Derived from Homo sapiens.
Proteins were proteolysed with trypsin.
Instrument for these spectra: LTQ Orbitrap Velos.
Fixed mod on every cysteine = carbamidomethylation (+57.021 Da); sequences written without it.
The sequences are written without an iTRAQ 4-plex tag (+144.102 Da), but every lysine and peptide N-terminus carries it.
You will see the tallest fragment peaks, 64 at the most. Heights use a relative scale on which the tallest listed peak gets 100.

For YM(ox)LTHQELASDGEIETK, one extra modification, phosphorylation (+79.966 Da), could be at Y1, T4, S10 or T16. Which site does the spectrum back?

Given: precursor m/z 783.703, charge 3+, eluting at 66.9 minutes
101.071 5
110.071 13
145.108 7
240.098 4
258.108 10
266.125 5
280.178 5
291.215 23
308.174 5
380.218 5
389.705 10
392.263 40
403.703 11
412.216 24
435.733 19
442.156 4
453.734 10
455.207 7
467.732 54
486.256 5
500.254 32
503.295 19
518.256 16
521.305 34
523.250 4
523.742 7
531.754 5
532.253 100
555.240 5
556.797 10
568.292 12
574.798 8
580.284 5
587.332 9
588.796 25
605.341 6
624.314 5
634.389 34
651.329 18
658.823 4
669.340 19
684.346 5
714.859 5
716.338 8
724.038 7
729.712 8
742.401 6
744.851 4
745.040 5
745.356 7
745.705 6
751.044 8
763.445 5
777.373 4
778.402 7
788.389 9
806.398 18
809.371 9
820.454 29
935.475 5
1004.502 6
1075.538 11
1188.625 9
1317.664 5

What is seen for b6^2+ at 467.732, b7^2+ at 532.253 and b8^2+ at 588.796 fits S10 and does not fit T4. The modification must be on S10, not on T16, to fit y2 at 392.263, y3 at 521.305 and y4 at 634.389. It is S10, and not Y1, that fits b6^2+ at 467.732, b7^2+ at 532.253 and b8^2+ at 588.796. The position is S10, as in YM(ox)LTHQELAS(ph)DGEIETK.

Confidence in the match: 99%
Interpreted peaks:
- Imm-Q, 101.071
- Imm-H, 110.071
- tag ion, 145.108
- QE-H2O internal, 240.098
- QE internal, 258.108
- HQ internal, 266.125
- a1, 280.178
- y1, 291.215
- b1, 308.174
- y2, 392.263
- b5^2+, 403.703
- b2, 455.207
- b6^2+, 467.732
- y3-H2O, 503.295
- y3, 521.305
- b7-H2O^2+, 523.250
- b7-NH3^2+, 523.742
- b7^2+, 532.253
- b3, 568.292
- b8-NH3^2+, 580.284
- b8^2+, 588.796
- b4-CH4SO, 605.341
- b9^2+, 624.314
- y4, 634.389
- b4-H2O, 651.329
- b10-H3PO4^2+, 658.823
- b4, 669.340
- b11-H3PO4^2+, 716.338
- b5-CH4SO, 742.401
- b12-H3PO4^2+, 744.851
- b12-H3PO4^2+ M+1, 745.356
- parent-H3PO4^3+, 751.044
- a5, 778.402
- b5-H2O, 788.389
- b5, 806.398
- b13-H3PO4^2+, 809.371
- y6, 820.454
- y7, 935.475
- y8-H3PO4, 1004.502
- y9-H3PO4, 1075.538
- y10-H3PO4, 1188.625
- y11-H3PO4, 1317.664